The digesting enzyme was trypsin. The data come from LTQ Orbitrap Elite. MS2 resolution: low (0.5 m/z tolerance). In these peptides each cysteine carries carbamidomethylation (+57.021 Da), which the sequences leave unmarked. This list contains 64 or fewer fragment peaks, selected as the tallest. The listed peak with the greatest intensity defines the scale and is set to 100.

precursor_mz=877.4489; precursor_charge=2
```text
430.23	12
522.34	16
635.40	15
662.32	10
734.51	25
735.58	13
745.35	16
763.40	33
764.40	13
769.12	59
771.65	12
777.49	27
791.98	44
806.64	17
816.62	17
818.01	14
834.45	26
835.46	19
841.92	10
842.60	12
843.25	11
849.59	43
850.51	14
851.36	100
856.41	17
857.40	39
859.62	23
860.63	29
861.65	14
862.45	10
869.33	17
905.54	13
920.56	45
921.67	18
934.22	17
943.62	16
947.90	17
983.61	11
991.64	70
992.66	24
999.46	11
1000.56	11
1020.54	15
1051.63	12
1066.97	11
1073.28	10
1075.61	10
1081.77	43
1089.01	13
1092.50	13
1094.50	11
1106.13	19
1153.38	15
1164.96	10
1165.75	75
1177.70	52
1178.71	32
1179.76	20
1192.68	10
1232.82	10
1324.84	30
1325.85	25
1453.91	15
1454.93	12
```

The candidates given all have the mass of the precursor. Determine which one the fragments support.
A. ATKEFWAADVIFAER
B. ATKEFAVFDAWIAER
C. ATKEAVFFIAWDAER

Candidate A.

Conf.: very strong
Identified fragments: y9 = 991.64 | y10 = 1177.70 | y8 = 920.56 | y7 = 849.59 | b6 = 763.40 | y10 iso1 = 1178.71 | y11 = 1324.84 | b7 = 834.45 | y6 = 734.51 | y11 iso1 = 1325.85 | y9 iso1 = 992.66 | y8 iso1 = 921.67 | y4 = 522.34 | b6-H2O = 745.35 | y12 = 1453.91 | b9 = 1020.54 | y5 = 635.40 | y7 iso1 = 850.51 | y6 iso1 = 735.58 | b6 iso1 = 764.40 | b8 = 905.54 | y12 iso1 = 1454.93 | b4 = 430.23 | b11 = 1232.82